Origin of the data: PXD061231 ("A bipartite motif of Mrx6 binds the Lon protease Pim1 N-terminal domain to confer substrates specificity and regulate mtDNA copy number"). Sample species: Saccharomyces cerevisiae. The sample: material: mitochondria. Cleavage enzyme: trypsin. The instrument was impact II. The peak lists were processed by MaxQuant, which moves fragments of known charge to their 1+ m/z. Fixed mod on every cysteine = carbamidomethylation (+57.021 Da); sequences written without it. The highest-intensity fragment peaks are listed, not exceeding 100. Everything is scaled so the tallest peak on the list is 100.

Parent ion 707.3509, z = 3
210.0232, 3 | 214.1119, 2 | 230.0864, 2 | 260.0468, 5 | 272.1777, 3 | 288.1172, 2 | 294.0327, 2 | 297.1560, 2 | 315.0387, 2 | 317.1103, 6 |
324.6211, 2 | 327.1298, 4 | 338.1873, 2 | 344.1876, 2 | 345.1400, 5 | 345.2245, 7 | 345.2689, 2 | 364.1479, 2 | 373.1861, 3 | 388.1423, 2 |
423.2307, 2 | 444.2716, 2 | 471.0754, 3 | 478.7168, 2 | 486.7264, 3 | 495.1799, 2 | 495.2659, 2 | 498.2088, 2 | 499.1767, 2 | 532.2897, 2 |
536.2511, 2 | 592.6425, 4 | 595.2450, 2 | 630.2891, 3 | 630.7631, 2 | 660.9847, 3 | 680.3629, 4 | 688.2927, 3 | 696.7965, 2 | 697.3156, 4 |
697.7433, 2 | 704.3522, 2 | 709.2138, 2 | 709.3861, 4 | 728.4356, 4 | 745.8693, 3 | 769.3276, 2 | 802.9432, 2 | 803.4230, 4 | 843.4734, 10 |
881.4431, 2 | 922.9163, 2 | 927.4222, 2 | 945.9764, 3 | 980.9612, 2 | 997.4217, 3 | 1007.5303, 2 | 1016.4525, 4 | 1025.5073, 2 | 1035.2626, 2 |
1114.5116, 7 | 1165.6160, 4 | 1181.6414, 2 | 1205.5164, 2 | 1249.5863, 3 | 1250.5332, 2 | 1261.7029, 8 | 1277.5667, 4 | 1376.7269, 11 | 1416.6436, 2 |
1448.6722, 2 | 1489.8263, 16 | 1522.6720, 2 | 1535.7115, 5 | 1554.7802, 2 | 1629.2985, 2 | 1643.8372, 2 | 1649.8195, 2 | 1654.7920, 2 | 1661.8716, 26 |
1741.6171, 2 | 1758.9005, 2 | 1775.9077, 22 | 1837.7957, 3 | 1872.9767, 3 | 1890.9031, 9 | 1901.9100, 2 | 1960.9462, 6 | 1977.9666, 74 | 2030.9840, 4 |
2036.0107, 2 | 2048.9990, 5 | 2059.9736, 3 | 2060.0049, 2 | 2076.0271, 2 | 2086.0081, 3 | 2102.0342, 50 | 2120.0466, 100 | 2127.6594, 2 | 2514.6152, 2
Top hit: AASDNGDIDRVYDGLNVLGR (prob. 0.99)
PTMs: none | Formula: C88H142N28O33 | Calculated monoisotopic mass: 2119.0294 Da | Matched intensity: 63% | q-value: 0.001 | Observed mass: 2119.031 Da | Stretches of unproven order: G6-D7, R10-V11, G14-V17, L18-R20
Assignments: 317.1103 = internal SDN, 327.1298 = b4-H2O, 345.1400 = b4, 345.2245 = y3, 495.2659 = y9-NH3^2, 499.1767 = b6-NH3, 630.2891 = b12-H2O^2, 680.3629 = y12-NH3^2, 688.2927 = b13-NH3^2, 696.7965 = b13^2, 728.4356 = y7, 843.4734 = y8, 945.9764 = y17^2, 980.9612 = y18-NH3^2, 997.4217 = b10-H2O, 1114.5116 = b11, 1249.5863 = a12, 1261.7029 = y11, 1277.5667 = b12, 1376.7269 = y12, 1489.8263 = y13, 1643.8372 = y15-H2O, 1661.8716 = y15, 1758.9005 = y16-NH3, 1775.9077 = y16, 1890.9031 = y17, 1960.9462 = y18-NH3, 1977.9666 = y18, 2030.9840 = y19-H2O, 2048.9990 = y19, 2120.0466 = precursor